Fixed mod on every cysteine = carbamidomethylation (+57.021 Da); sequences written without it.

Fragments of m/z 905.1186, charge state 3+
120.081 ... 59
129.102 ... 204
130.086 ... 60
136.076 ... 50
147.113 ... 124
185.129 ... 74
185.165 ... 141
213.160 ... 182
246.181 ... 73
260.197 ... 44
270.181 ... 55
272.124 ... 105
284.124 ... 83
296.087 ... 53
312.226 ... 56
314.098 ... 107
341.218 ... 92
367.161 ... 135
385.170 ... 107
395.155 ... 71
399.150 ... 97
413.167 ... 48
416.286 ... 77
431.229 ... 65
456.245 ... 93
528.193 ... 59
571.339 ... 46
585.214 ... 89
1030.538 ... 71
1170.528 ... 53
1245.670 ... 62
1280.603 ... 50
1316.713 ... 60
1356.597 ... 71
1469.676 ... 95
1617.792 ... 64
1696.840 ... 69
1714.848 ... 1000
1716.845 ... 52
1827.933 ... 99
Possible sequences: {"EN(+0.98)SVDGVIAIPGEDASKEDQIEGLVK": 0.85}
Formula: C115H189N29O46 | Theoretical neutral mass: 2712.3342 Da | Error: -0.1 ppm | Intensity explained: 74% | Measured neutral mass: 2712.334 Da | Residues whose order the peaks leave open: E1-A9, G12-D14, S16-K17, E18-E22, G23-L24
Peak identities: 147.113 y1; 246.181 y2; 416.286 y4; 1030.538 y9; 1245.670 y11; 1316.713 y12; 1617.792 y15; 1714.848 y16; 1827.933 y17; 129.102 y1-H2O; 130.086 y1-NH3; 1696.840 y16-H2O; 314.098 b3-H2O; 413.167 b4-H2O; 528.193 b5-H2O; 585.214 b6-H2O; 185.129 IA internal; 185.165 VI-CO internal; 213.160 VI internal; 270.181 GVI internal; 272.124 VDG internal; 284.124 PGE internal; 341.218 GVIA internal; 399.150 PGED internal

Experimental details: Organisms in this study: Spodoptera frugiperda and Trichoplusia ni. The sample: strain: Sf21; material: cells; extract: tryptic peptides, high pH reversed-phase prefractionated; method: MaxQuant Andromeda peak list, HCD FTMS. For digestion, trypsin was used. The peak lists were processed by MaxQuant, which moves fragments of known charge to their 1+ m/z.